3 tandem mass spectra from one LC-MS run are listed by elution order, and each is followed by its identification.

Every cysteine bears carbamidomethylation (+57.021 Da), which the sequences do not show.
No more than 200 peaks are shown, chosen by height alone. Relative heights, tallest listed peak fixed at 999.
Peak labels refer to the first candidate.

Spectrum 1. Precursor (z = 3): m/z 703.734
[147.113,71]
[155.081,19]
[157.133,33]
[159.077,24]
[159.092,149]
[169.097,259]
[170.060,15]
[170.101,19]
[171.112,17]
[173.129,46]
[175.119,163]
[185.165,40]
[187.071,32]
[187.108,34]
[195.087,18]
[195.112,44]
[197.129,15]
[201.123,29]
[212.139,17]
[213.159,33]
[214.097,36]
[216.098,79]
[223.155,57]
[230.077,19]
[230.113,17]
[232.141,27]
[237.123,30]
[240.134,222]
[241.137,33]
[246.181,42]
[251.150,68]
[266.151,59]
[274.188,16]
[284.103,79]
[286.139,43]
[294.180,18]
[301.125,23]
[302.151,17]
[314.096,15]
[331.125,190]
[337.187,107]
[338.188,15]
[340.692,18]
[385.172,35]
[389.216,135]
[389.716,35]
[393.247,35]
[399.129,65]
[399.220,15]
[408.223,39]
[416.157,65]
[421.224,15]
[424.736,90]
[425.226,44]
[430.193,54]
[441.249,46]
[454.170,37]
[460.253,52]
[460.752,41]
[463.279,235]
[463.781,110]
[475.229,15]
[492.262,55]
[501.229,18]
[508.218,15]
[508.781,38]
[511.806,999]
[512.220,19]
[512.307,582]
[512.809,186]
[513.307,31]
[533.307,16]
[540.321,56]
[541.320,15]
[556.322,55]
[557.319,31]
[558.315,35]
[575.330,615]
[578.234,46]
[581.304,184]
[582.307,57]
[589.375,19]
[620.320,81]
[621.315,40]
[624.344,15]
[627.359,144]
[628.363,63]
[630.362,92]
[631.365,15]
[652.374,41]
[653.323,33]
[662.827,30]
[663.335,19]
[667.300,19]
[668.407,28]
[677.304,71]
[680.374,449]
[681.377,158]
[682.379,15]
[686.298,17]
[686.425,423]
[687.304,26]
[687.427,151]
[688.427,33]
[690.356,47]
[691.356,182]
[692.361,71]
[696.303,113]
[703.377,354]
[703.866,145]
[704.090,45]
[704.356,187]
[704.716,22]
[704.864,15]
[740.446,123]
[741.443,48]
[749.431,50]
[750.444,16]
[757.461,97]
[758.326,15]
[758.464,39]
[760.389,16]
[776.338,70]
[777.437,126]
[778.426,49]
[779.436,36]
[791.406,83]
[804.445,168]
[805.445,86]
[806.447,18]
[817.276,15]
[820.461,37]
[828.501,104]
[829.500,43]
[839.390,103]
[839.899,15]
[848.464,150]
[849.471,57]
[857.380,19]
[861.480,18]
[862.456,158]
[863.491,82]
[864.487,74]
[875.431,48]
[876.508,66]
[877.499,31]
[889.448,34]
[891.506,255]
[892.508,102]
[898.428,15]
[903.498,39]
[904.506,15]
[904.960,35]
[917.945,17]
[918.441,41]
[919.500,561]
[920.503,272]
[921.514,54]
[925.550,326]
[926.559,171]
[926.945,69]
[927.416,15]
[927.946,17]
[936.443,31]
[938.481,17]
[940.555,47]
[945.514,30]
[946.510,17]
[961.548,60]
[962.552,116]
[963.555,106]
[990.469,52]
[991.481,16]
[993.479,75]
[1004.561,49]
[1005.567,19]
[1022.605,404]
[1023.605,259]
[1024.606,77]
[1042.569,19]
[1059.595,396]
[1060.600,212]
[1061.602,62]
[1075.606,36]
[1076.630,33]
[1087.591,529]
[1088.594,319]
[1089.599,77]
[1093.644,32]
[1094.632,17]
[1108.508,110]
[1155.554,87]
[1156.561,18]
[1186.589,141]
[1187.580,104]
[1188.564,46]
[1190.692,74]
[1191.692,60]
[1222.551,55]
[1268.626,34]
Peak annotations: 147.113 y1 | 246.181 y2 | 393.247 y3 | 197.129 y3++ | 589.375 y5 | 686.425 y6 | 757.461 y7 | 828.501 y8 | 925.550 y9 | 463.279 y9++ | 1022.605 y10 | 511.806 y10++ | 1093.644 y11 | 1190.692 y12 | 581.304 b5 | 680.374 b6 | 340.692 b6++ | 389.216 b7++ | 848.464 b8 | 424.736 b8++ | 919.500 b9 | 460.253 b9++ | 508.781 b10++ | 1087.591 b11 | 820.461 y17-H2O++ | 652.374 a6 | 891.506 a9 | 1059.595 a11 | 169.097 int. PA | 195.112 int. PP | 240.134 int. PAA | 266.151 int. PAP | 294.180 int. PPV | 337.187 int. PAAP | 408.223 int. PAAPA | 441.249 int. PPVF | 533.307 int. PAAPPV | 540.321 int. PPVFV | 170.101 int. PA iso1 | 241.137 int. PAA iso1 | 338.188 int. PAAP iso1 | 389.716 b7++ iso1 | 460.752 b9++ iso1 | 463.781 y9++ iso1 | 512.307 y10++ iso1 | 512.809 y10++ iso2 | 513.307 y10++ iso3 | 541.320 int. PPVFV iso1 | 582.307 b5 iso1 | 681.377 b6 iso1 | 682.379 b6 iso2 | 687.427 y6 iso1 | 688.427 y6 iso2 | 758.464 y7 iso1 | 829.500 y8 iso1 | 849.471 b8 iso1 | 892.508 a9 iso1 | 920.503 b9 iso1 | 921.514 b9 iso2 | 926.559 y9 iso1 | 1023.605 y10 iso1 | 1024.606 y10 iso2 | 1060.600 a11 iso1 | 1061.602 a11 iso2 | 1088.594 b11 iso1 | 1089.599 b11 iso2 | 1191.692 y12 iso1
Likeliest peptide: RTPPEVPAAPAPPAAPPVFVK - 99%
Looks chimeric with: TNDVAGDGTTTATVLAQAM[+15.9949]VR (3+, m/z 703.35): 175.119 y1 | 216.098 b2 | 274.188 y2 | 331.125 b3 | 421.224 y3 | 430.193 b4 | 492.262 y4 | 501.229 b5 | 620.320 y5 | 691.356 y6 | 804.445 y7 | 1004.561 y9

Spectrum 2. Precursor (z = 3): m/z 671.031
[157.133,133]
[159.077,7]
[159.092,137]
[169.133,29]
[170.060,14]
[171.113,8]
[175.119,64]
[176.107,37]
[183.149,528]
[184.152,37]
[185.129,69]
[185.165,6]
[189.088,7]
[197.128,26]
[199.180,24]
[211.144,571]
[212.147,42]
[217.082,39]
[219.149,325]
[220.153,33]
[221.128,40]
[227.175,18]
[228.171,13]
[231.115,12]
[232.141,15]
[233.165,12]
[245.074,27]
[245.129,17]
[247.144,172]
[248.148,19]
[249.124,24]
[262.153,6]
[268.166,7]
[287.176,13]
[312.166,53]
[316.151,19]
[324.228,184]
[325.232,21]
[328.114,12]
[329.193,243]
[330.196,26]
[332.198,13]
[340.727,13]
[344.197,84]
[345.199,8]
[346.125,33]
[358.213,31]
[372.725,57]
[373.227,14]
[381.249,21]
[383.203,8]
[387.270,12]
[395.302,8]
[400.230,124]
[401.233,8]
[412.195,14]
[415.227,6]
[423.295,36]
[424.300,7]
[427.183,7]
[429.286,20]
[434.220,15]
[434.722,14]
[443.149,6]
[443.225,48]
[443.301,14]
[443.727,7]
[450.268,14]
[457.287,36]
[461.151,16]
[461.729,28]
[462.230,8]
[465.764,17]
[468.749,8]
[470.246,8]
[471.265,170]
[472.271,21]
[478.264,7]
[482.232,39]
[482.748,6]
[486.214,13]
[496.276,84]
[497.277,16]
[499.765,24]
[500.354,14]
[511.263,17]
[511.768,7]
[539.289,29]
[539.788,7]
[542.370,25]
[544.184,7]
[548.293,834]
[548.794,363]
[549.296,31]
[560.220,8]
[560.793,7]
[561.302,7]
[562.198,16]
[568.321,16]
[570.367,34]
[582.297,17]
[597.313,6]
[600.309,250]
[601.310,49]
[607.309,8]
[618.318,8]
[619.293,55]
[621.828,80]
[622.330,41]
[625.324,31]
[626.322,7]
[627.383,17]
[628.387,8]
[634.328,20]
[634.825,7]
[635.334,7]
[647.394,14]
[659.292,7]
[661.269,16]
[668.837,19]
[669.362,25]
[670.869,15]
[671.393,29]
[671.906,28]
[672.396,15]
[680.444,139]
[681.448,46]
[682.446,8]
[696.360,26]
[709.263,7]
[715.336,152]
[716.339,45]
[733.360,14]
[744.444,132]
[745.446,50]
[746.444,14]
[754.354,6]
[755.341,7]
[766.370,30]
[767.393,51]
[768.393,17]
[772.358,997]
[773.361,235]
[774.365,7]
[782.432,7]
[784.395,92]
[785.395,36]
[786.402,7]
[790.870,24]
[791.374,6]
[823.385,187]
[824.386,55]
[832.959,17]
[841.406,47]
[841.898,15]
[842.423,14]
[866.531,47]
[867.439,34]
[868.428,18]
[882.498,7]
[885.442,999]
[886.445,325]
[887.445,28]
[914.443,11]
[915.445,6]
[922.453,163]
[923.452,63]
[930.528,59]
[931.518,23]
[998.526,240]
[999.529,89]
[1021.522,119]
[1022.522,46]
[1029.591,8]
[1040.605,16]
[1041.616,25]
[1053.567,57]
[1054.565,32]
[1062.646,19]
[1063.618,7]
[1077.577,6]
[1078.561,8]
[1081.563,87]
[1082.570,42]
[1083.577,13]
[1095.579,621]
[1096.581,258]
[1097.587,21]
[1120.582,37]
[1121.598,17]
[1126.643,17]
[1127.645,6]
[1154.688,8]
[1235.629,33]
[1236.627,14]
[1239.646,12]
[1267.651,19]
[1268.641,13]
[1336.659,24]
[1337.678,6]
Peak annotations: 175.119 y1 | 387.270 y3 | 500.354 y4 | 647.394 y5 | 744.444 y6 | 372.725 y6++ | 930.528 y7 | 465.764 y7++ | 1029.591 y8 | 1126.643 y9 | 568.321 b6 | 669.362 b7 | 784.395 b8 | 885.442 b9 | 443.225 b9++ | 1081.563 b11 | 1267.651 b12 | 634.328 b12++ | 680.444 y6-CH4SO | 340.727 y6-CH4SO++ | 866.531 y7-CH4SO | 1062.646 y9-CH4SO | 867.439 b9-H2O | 434.220 b9-H2O++ | 482.748 b10-H2O++ | 625.324 b12-H2O++ | 1053.567 a11 | 1239.646 a12 | 159.092 immonium W | 373.227 y6++ iso1 | 434.722 b9-H2O++ iso1 | 443.727 b9++ iso1 | 634.825 b12++ iso1 | 681.448 y6-CH4SO iso1 | 682.446 y6-CH4SO iso2 | 745.446 y6 iso1 | 746.444 y6 iso2 | 785.395 b8 iso1 | 786.402 b8 iso2 | 886.445 b9 iso1 | 887.445 b9 iso2 | 1054.565 a11 iso1 | 1082.570 b11 iso1 | 1083.577 b11 iso2 | 1127.645 y9 iso1
Likeliest peptide: RPGGTVTDTPVWPM[+15.9949]IVLR - 99%

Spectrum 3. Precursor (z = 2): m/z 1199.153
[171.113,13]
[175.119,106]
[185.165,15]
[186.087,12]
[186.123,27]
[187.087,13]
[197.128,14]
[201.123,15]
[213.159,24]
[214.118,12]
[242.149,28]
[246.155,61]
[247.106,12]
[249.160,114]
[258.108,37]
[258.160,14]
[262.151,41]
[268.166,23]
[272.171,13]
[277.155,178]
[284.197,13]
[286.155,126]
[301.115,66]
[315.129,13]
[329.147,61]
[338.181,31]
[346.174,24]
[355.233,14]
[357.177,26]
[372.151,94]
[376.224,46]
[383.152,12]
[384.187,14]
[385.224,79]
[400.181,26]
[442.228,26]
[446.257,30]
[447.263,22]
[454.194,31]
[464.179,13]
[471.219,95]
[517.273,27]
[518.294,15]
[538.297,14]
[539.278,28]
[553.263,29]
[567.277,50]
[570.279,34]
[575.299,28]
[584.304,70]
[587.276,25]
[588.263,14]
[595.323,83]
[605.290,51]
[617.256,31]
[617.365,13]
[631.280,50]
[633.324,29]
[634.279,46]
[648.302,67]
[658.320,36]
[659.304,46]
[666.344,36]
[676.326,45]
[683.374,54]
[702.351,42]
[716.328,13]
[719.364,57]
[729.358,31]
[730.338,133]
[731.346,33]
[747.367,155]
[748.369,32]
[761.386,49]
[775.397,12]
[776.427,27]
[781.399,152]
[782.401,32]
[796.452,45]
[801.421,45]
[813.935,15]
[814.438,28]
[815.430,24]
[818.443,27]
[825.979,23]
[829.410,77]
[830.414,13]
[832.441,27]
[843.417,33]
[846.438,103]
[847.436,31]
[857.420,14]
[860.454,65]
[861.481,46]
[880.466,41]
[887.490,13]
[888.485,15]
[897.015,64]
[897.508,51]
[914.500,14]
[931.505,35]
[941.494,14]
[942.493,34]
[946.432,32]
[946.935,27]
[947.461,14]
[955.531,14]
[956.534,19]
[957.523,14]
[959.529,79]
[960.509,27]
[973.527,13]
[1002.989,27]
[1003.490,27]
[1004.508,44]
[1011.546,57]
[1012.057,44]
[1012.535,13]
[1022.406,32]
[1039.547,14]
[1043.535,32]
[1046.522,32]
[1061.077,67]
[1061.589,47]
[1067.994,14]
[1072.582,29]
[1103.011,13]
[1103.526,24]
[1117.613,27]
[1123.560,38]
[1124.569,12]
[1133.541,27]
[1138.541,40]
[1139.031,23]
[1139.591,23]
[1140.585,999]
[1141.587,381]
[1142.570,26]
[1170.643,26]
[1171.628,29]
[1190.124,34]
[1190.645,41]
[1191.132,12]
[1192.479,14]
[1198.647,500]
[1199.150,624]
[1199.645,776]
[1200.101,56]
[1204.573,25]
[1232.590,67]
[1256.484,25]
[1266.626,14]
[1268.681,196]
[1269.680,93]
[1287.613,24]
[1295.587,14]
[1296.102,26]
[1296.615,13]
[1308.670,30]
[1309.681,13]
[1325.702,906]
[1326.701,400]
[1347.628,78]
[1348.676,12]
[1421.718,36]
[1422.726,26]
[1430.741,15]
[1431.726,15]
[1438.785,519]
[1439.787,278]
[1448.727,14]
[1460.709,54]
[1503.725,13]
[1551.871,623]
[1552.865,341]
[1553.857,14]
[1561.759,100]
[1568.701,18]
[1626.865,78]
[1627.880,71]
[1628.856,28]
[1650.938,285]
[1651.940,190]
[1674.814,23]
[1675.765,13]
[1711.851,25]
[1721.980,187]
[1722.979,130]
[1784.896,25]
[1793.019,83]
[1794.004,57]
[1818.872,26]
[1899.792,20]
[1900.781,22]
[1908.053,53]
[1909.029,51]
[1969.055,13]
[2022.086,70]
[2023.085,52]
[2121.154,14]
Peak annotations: 175.119 y1 | 338.181 y2 | 538.297 y4 | 595.323 y5 | 781.399 y6 | 880.466 y7 | 1043.535 y8 | 1140.585 y9 | 1268.681 y10 | 1325.702 y11 | 1438.785 y12 | 1551.871 y13 | 1650.938 y14 | 825.979 y14++ | 1721.980 y15 | 861.481 y15++ | 1793.019 y16 | 897.015 y16++ | 1908.053 y17 | 2022.086 y18 | 1011.546 y18++ | 2121.154 y19 | 1061.077 y19++ | 1117.613 y20++ | 277.155 b2 | 376.224 b3 | 605.290 b5 | 676.326 b6 | 747.367 b7 | 846.438 b8 | 959.529 b9 | 1123.560 y9-NH3 | 1308.670 y11-NH3 | 888.485 y16-NH3++ | 587.276 b5-H2O | 588.263 b5-NH3 | 658.320 b6-H2O | 659.304 b6-NH3 | 729.358 b7-H2O | 730.338 b7-NH3 | 829.410 b8-NH3 | 942.493 b9-NH3 | 249.160 a2 | 818.443 a8 | 1190.645 p-NH3++ | 1199.150 p++ | 171.113 int. AV | 185.165 int. LV-CO | 186.123 int. GK | 201.123 int. SI | 213.159 int. LV | 214.118 int. VN | 242.149 int. AAV | 258.108 int. DAA | 258.160 int. VW-CO | 284.197 int. AVL | 286.155 int. VW | 301.115 int. NDA | 329.147 int. VND | 355.233 int. AAVL | 357.177 int. DAAV | 372.151 int. NDAA | 400.181 int. VNDA | 442.228 int. LVND | 731.346 b7-NH3 iso1 | 748.369 b7 iso1 | 782.401 y6 iso1 | 830.414 b8-NH3 iso1 | 847.436 b8 iso1 | 1124.569 y9-NH3 iso1 | 1141.587 y9 iso1 | 1199.645 p++ iso1 | 1269.680 y10 iso1 | 1309.681 y11-NH3 iso1 | 1326.701 y11 iso1 | 1439.787 y12 iso1 | 1552.865 y13 iso1 | 1553.857 y13 iso2 | 1651.940 y14 iso1 | 1722.979 y15 iso1 | 2023.085 y18 iso1
Likeliest peptide: YLVNDAAVLLGKPYVWGSIYR - 99%

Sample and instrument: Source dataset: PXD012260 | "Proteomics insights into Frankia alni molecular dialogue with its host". The material is from Frankia alni ACN14a. Experimental condition: strain: ACN14a. Digestion was done with trypsin. Analysis was carried out on Q Exactive.